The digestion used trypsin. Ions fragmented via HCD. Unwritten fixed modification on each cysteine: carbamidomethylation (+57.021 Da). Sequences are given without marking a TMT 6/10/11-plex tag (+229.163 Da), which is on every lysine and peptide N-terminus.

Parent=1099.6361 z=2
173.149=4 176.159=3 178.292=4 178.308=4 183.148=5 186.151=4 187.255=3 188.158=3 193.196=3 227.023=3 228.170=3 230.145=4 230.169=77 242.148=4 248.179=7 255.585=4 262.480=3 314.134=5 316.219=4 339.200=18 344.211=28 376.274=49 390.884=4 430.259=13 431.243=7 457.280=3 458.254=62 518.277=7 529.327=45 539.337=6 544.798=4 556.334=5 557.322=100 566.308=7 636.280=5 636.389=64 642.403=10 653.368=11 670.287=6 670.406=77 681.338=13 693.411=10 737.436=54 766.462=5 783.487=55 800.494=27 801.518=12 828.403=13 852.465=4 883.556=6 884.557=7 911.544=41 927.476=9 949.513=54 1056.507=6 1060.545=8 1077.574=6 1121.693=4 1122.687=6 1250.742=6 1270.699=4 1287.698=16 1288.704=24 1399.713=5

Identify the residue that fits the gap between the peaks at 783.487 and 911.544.
The gap is 128.057, which matches glutamine (Q), residue mass 128.059.

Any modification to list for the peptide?
No.

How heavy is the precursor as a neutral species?
2197.258 Da; that is (m/z − 1.00728) times 2.

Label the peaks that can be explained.
376.274 [y1] | 539.337 [y2] | 636.389 [y3] | 737.436 [y4] | 852.465 [y5] | 949.513 [y6] | 1077.574 [y7] | 1287.698 [y9] | 344.211 [b1] | 458.254 [b2] | 557.322 [b3] | 670.406 [b4] | 783.487 [b5] | 911.544 [b6] | 1121.693 [b8] | 1060.545 [y7-NH3] | 766.462 [b5-NH3] | 316.219 [a1] | 430.259 [a2] | 529.327 [a3] | 883.556 [a6] | 242.148 [internal LQ] | 314.134 [internal PDT] | 339.200 [internal LQP] | 230.169 [whole tag] | 1288.704 [y9 M+1]

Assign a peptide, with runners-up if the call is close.
NNVILQPLQPDTPYK, 0.99

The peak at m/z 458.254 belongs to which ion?
The peak at m/z 458.254 is the ion b2, which here means the first 2 residues (NN), charge 1+.